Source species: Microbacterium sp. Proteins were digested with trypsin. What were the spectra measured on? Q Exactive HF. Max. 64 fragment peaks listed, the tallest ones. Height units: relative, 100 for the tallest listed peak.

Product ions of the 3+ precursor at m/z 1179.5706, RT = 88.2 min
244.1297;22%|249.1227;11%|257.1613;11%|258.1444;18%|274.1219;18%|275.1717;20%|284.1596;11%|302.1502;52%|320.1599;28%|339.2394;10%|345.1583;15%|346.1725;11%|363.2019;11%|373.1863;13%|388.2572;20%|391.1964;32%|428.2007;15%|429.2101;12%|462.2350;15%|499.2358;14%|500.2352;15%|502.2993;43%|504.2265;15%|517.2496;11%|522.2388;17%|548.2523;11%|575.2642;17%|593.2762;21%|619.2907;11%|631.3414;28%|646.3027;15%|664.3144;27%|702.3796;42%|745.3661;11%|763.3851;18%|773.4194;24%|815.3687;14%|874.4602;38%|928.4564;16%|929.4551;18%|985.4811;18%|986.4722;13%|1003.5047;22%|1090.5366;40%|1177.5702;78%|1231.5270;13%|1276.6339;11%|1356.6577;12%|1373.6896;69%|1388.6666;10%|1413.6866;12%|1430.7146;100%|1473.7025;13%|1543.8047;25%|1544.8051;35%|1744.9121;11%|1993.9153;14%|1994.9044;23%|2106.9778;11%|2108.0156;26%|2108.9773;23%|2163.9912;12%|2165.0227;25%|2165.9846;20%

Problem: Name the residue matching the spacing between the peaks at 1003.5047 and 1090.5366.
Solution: The match is serine (S): gap 87.0319, residue mass 87.0320.

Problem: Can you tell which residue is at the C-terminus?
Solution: The residue is lysine (K).

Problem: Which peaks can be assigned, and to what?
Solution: y2 +QK (275.1717) | y3 +L (388.2572) | y4 +N (502.2993) | y5 +E (631.3414) | y6 +A (702.3796) | y7 +A (773.4194) | y8 +T (874.4602) | y9 +E (1003.5047) | y10 +S (1090.5366) | y11 +S (1177.5702) | y12 +V (1276.6339) | y13 +P (1373.6896) | y14 +G (1430.7146) | y15 +L (1543.8047) | b2 +FT (249.1227) | b3 +A (320.1599) | b4 +A (391.1964) | b5 +M (522.2388) | b6 +A (593.2762) | b7 +A (664.3144) | b8 +V (763.3851) | b19 (1993.9153) | b20 +L (2106.9778) | b21 +G (2163.9912) | y2-H2O (257.1613) | y2-NH3 (258.1444) | y9-H2O (985.4811) | y9-NH3 (986.4722) | y13-NH3 (1356.6577) | y14-NH3 (1413.6866) | b3-H2O (302.1502) | b4-H2O (373.1863) | b5-H2O (504.2265) | b6-H2O (575.2642) | b7-H2O (646.3027) | b8-H2O (745.3661) | a4 (363.2019) | int TAA (244.1297) | int AAM (274.1219) | int PVS (284.1596) | int AAMA (345.1583) | int PVSSE (500.2352) | y15+i (1544.8051) | b19+i (1994.9044)

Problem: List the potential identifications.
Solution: FTAAMAAVEATDPMRDDTVLGPVSSETAAENLQK (confidence 99%)

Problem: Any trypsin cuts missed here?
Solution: 1: after R15.

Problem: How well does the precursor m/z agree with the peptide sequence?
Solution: The error is +2.5 ppm, given a calculated m/z of 1179.5676.

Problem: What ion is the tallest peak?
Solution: m/z 1430.7146 corresponds to y14, i.e. the last 14 residues (GPVSSETAAENLQK), charge 1+.